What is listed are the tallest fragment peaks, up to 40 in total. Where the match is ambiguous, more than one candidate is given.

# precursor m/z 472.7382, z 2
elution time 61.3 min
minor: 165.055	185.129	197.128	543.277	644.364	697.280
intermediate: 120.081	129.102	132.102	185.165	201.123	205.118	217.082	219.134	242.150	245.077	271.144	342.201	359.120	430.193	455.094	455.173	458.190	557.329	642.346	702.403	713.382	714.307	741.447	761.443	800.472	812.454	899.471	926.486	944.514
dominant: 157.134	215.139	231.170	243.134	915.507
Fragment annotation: 132.102 = y1; 231.170 = y2; 245.077 = b2; 359.120 = b3; 458.190 = b4; 714.307 = b6; 342.201 = y3-NH3; 697.280 = b6-NH3; 217.082 = a2; 430.193 = a4
Peptide: DENVQQVL (confidence 99%)
Mods: none | Elemental formula: C39H65N11O16 | Mass error: +0.8 ppm | Intensity explained: 21% | Bond coverage: 5 of 7 | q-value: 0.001 | Protein: AP-4 complex subunit beta-1 (AP4B1, Q9Y6B7)

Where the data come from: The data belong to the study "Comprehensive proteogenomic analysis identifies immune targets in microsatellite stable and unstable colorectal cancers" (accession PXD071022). organism=Homo sapiens. Undigested sample; no protease applied. MS/MS acquired on Orbitrap Ascend.